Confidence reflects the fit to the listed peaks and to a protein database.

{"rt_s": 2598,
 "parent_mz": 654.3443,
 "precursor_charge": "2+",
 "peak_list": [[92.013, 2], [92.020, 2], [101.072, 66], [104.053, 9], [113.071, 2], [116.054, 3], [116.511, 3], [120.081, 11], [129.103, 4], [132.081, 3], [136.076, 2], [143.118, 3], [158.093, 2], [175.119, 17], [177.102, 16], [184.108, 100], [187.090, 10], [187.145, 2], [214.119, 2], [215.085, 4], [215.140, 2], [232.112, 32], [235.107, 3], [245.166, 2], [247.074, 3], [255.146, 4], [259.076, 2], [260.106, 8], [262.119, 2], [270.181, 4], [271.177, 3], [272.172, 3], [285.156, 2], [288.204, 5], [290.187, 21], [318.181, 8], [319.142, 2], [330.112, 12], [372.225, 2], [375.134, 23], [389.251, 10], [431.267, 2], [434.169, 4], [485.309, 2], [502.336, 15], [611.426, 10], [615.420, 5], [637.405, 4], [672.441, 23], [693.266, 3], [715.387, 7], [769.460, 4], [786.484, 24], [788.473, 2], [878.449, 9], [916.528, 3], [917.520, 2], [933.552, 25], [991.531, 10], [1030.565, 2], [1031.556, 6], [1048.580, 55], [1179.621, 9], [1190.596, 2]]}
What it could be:
#1 [Carbamidomethyl]-AMDFNGILTIR [0.85]
#2 anything else [0.15]
Calculated monoisotopic mass: 1306.6704 Da; Precursor error: +2.8 ppm; Matched intensity: 59%; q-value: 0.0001
Labelled peaks: 175.12 y1, 288.20 y2, 389.25 y3, 502.34 y4, 615.42 y5, 672.44 y6, 786.48 y7, 933.55 y8, 1048.58 y9, 1179.62 y10, 260.11 b2, 375.13 b3, 693.27 b6, 158.09 y1-NH3, 271.18 y2-NH3, 372.23 y3-NH3, 485.31 y4-NH3, 769.46 y7-NH3, 916.53 y8-NH3, 1030.57 y9-H2O, 1031.56 y9-NH3, 101.07 a1, 232.11 a2, 187.15 internal-LT-CO, 215.14 internal-LT, 247.07 internal-MD, 262.12 internal-FN, 285.16 internal-NGI, 319.14 internal-FNG, 434.17 internal-DFNG, 104.05 imm M, 120.08 imm F

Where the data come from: The sample was sourced from Sus scrofa domesticus. Recorded for this sample: material: decellularized heart extracellular matrix hydrogel. Enzyme: trypsin. Instrument: Q Exactive HF, HCD.